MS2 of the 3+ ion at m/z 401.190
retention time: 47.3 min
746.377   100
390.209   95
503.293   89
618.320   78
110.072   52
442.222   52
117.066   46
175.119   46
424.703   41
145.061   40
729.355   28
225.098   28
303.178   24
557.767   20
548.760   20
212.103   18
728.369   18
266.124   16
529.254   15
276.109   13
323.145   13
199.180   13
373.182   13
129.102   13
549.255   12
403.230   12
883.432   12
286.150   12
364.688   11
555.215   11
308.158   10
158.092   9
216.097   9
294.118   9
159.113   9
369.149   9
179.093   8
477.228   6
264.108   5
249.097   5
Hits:
* SGSSHQDLSQR | near certain
Taxon: Homo sapiens | Measured neutral mass: 1200.548 Da | Order taken from the database: none
Fragment ions: immonium H 110.072; a2 117.066; b2 145.061; y1-NH3 158.092; y1 175.119; int. SQ 216.097; int. SH 225.098; int. HQ 266.124; y2-NH3 286.150; y2 303.178; y6-H2O++ 364.688; int. GSSH 369.149; y3-NH3 373.182; y3 390.209; y7++ 442.222; y8-NH3++ 477.228; y4 503.293; y9++ 529.254; y10-H2O++ 548.760; y10-NH3++ 549.255; y10++ 557.767; y5 618.320; y6-H2O 728.369; y6-NH3 729.355; y6 746.377; y7 883.432

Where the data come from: The sample under study is from Homo sapiens. Fragmentation = HCD.